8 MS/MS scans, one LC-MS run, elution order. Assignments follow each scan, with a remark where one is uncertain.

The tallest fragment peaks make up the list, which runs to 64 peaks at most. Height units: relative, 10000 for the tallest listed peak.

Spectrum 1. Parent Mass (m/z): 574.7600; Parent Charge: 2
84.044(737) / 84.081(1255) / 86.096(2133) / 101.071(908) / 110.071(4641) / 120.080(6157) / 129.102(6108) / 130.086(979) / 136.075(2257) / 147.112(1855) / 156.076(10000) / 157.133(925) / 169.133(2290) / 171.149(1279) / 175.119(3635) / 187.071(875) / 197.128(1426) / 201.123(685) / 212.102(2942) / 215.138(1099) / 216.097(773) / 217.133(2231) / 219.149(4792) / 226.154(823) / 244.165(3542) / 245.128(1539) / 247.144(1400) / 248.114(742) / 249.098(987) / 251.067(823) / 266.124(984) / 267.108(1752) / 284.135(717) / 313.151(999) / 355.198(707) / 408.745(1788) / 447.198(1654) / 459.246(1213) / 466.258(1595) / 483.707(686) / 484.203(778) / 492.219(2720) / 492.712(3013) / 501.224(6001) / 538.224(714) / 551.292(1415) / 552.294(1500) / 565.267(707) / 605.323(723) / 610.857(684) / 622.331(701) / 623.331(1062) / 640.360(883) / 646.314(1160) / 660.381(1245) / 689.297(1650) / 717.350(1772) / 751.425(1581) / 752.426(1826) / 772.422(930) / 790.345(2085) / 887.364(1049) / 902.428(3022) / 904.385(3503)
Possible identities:
1. FPNTNQYQH [99%]
Matched intensity: 48%
Stretches of unproven order: N5-Q6
Fragment ions: {"y1+": 156.08, "Imm-F": 120.08, "y8++": 501.22, "Imm-H": 110.07, "y7+": 904.39, "y8-NH3++": 492.71, "int. PN": 212.10, "y8-H2O++": 492.22, "Imm-Y": 136.08, "a2+": 217.13, "y6+": 790.35, "y2-NH3+": 267.11, "y3+": 447.20, "y5+": 689.30, "b2+": 245.13, "y7-NH3+": 887.36, "int. PNT": 313.15, "y2-H2O+": 266.12, "Imm-Q": 101.07, "int. NT": 216.10, "Imm-Q-NH3": 84.04, "y2+": 284.14}

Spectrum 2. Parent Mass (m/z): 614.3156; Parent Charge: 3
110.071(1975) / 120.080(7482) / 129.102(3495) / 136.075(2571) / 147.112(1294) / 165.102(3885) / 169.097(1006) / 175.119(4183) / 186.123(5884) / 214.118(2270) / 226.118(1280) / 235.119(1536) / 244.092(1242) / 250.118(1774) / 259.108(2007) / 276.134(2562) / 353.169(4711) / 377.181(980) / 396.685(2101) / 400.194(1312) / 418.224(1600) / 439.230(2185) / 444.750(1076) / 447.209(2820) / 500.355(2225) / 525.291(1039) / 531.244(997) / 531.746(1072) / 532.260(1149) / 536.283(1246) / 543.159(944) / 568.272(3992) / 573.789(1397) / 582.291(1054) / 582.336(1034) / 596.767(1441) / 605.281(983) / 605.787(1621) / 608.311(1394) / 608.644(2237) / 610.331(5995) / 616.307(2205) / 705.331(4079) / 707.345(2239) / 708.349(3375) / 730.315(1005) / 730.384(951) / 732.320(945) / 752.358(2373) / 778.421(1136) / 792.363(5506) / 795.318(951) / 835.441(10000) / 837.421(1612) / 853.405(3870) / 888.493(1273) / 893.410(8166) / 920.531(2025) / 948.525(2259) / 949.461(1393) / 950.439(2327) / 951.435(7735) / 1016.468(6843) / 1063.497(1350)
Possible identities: unidentified

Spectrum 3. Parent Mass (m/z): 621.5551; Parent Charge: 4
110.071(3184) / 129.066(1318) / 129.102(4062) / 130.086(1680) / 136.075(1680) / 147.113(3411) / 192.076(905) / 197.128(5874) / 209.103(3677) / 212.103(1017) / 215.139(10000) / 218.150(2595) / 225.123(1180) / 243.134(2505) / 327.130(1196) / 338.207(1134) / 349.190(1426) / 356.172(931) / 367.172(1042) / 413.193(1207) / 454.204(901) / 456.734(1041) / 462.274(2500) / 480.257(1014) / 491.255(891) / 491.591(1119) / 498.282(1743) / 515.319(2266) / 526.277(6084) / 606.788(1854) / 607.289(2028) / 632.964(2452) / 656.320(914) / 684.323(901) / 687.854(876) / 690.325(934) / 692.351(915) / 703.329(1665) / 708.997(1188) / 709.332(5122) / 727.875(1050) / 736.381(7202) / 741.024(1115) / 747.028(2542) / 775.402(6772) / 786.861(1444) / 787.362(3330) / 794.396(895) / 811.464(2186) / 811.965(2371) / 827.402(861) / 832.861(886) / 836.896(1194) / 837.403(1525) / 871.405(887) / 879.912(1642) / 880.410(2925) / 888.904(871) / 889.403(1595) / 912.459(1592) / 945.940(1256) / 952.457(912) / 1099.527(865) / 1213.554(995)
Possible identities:
1. EILGTAHSVGCTVNGEHPTDIMAK at M+3 [98%]
Matched intensity: 50%
Stretches of unproven order: E1-I2, G4-H7, S8-V9, G10-T12, N14-E16, P18-T19
Fragment ions: {"a2+": 215.14, "y7+": 775.40, "y21+++ 13C": 709.33, "y1-H2O+": 129.10, "y1+": 147.11, "y15++ 13C": 787.36, "Imm-H": 110.07, "y17++ 13C": 880.41, "y2+": 218.15, "b2+": 243.13, "y4+": 462.27, "y11++ 13C": 607.29, "y11++": 606.79, "y1-NH3+": 130.09, "y17++": 879.91, "y8+": 912.46, "y15++": 786.86, "y3+": 349.19, "y21+++": 709.00, "b2-H2O+": 225.12, "b3-H2O+": 338.21, "int. GTAH": 367.17, "y8++": 456.73, "y12++": 656.32, "b19++": 952.46, "y17-NH3++": 871.41, "precursor+++": 827.40}

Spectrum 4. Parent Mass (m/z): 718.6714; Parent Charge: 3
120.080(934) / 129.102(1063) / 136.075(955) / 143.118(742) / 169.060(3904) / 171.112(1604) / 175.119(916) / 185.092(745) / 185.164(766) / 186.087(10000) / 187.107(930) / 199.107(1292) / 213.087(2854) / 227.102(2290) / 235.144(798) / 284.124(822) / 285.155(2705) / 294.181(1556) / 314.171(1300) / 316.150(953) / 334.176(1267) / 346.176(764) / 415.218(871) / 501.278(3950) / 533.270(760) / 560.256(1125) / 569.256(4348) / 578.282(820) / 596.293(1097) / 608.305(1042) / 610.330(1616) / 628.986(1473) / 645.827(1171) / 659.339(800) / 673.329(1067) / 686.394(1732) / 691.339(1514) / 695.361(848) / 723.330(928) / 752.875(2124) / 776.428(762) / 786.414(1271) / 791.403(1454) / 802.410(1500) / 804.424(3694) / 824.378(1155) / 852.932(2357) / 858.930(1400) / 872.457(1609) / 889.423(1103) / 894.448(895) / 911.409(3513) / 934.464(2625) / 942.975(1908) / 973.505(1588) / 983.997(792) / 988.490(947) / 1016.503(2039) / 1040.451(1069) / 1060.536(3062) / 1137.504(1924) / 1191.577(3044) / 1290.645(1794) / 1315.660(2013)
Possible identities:
1. KFAADGTLPDPESTDNAEFK at M+1 [99%]
Matched intensity: 28%
Stretches of unproven order: K1-D5, G6-T7, P9-D10, N16-E18, F19-K20
Fragment ions: {"y10++": 569.26, "b8+": 804.42, "y8+": 911.41, "b10+": 1016.50, "y10+": 1137.50, "y2+": 294.18, "b7+": 691.34, "b8-H2O+": 786.41, "y7+": 824.38, "y10-H2O++": 560.26, "y9+": 1040.45, "b7-H2O+": 673.33, "y1-H2O+": 129.10, "y5+": 608.31, "Imm-F": 120.08, "y6+": 723.33, "b7++": 346.18, "a8+": 776.43, "b5+": 533.27}

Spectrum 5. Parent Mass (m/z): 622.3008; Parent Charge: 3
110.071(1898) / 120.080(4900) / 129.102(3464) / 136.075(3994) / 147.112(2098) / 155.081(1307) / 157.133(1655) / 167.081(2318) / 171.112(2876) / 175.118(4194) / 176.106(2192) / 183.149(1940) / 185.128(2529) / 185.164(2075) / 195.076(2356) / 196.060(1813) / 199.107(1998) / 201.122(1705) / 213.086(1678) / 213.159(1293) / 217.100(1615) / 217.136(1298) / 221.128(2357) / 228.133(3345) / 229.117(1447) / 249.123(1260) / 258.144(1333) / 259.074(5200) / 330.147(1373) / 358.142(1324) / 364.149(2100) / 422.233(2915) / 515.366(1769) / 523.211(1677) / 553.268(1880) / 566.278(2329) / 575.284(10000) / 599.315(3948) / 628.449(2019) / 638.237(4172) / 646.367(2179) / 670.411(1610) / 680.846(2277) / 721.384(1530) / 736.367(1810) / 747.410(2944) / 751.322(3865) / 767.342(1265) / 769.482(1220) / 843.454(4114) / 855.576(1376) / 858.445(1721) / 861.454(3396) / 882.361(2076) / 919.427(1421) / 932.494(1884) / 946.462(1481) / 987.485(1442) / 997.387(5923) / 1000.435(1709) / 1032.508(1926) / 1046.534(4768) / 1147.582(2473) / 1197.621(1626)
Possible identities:
1. EM[+15.9949]VQYPIEHADLFQK at M+1 [65%]
2. EM[+15.9949]VQ[+0.9840]YPIEHADLFQK [20%]
Fragment ions, assuming the first: {"b2-H2O+": 259.07, "Imm-F": 120.08, "Imm-Y": 136.08, "y10++": 599.32, "y1-H2O+": 129.10, "y11++": 680.85, "y1+": 147.11, "Imm-H": 110.07, "y12-NH3++": 736.37, "y7+": 858.45, "b2-CH4SO+": 213.09, "y10+": 1197.62, "y6+": 721.38, "y8+": 987.49, "y2-NH3+": 258.14, "b3-H2O+": 358.14}

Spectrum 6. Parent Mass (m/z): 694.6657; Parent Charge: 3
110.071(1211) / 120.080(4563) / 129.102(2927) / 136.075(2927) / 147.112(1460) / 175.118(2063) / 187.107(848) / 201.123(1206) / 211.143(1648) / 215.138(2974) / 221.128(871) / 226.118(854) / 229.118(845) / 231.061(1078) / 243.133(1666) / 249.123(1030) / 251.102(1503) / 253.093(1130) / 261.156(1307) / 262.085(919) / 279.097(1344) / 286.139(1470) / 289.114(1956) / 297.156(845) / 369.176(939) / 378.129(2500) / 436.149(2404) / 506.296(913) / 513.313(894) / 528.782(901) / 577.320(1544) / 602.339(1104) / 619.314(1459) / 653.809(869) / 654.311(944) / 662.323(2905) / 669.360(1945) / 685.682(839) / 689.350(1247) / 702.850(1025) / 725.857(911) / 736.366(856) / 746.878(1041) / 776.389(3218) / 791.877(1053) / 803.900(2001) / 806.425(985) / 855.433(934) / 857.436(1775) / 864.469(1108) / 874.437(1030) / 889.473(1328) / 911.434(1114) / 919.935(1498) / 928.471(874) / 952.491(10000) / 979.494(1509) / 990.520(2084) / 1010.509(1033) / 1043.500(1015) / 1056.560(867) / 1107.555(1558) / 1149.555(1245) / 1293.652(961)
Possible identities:
1. IEGADFDALAQDVATN[+0.9840]HHR at M+1 [25%]
2. IEGADFDALAQ[+0.9840]DVATNHHR at M+1 [5%]
3. another sequence or form [70%]
Fragment ions, assuming the first: {"Imm-F": 120.08, "a2+": 215.14, "y1+": 175.12, "b2+": 243.13, "y17++": 919.94, "y10+": 1149.56, "Imm-H": 110.07}

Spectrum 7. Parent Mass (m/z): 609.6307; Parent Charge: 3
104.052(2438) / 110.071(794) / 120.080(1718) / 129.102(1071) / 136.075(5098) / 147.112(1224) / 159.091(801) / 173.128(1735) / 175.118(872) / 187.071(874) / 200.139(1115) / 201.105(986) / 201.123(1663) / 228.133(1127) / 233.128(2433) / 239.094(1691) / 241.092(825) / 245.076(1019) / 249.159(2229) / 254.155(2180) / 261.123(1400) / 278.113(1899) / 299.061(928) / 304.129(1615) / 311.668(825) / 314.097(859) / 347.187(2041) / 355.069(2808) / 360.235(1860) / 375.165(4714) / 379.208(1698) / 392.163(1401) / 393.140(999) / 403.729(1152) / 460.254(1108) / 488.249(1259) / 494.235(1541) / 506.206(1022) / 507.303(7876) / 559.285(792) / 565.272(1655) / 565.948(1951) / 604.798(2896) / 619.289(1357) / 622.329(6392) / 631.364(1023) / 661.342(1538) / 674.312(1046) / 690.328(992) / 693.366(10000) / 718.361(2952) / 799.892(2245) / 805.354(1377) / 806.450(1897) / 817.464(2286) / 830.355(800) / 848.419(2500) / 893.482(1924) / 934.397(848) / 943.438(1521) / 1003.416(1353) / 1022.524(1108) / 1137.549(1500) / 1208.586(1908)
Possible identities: no confident match

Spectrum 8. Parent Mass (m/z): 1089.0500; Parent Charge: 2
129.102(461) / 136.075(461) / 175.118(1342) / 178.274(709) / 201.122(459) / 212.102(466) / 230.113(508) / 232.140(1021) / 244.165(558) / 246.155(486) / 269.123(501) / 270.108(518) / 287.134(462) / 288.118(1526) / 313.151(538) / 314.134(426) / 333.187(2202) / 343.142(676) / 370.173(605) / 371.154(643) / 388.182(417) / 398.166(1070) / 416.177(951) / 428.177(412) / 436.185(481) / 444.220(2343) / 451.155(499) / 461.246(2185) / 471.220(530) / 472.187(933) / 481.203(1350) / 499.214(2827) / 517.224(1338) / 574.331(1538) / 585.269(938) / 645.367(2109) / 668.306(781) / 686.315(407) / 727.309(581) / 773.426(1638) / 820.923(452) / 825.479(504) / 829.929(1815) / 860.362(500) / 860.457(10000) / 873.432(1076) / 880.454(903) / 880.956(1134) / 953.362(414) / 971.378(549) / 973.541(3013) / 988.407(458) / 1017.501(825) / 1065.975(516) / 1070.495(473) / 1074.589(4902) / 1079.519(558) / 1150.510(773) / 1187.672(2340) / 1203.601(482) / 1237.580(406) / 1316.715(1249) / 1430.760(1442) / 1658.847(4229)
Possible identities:
1. GATGETPMNELTISQALQSAR at M+2 [90%]
Matched intensity: 80%
Stretches of unproven order: G1-T3, P7-M8
Fragment ions: {"y8+": 860.46, "y10+": 1074.59, "y15+": 1658.85, "y9+": 973.54, "b6-H2O+": 499.21, "y4-NH3+": 444.22, "y11+": 1187.67, "y3+": 333.19, "y4+": 461.25, "y6+": 645.37, "y15++": 829.93, "y7+": 773.43, "y5+": 574.33, "int. TGE": 288.12, "y13+": 1430.76, "y1+": 175.12, "b6+": 517.22, "y12+": 1316.72, "y16++ 13C": 880.96, "b5-H2O+": 398.17, "b5+": 416.18, "int. PMNEL": 585.27, "int. PMNE": 472.19, "y16++": 880.45, "int. PMN": 343.14, "b8-H2O+": 727.31, "precursor-NH3++": 1079.52, "b10-NH3+": 971.38, "int. TGE-H2O": 270.11, "b3+": 230.11, "b4-H2O+": 269.12, "y2+": 246.16, "b3-H2O+": 212.10, "b4+": 287.13, "int. IS": 201.12, "b10+": 988.41, "y15-H2O++": 820.92, "a5+": 388.18, "int. PMNELT": 686.32}

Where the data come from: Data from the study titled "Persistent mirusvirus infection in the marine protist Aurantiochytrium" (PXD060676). The study asks whether two mirusvirus-like genomic elements in the marine protist Aurantiochytrium limacinum, an episome (AurliV-1) and a chromosomal integrant (AurliV-2), are expressed and produce virions. Proteomes of cells grown in standard medium and under starvation were compared by label-free DDA and DIA LC-MS/MS to detect and quantify viral proteins. Sample details: organism: Aurantiochytrium limacinum; strain: ATCC MYA-1381. Proteins were subjected to digestion with trypsin. Spectra were recorded on Orbitrap Fusion Lumos using HCD fragmentation.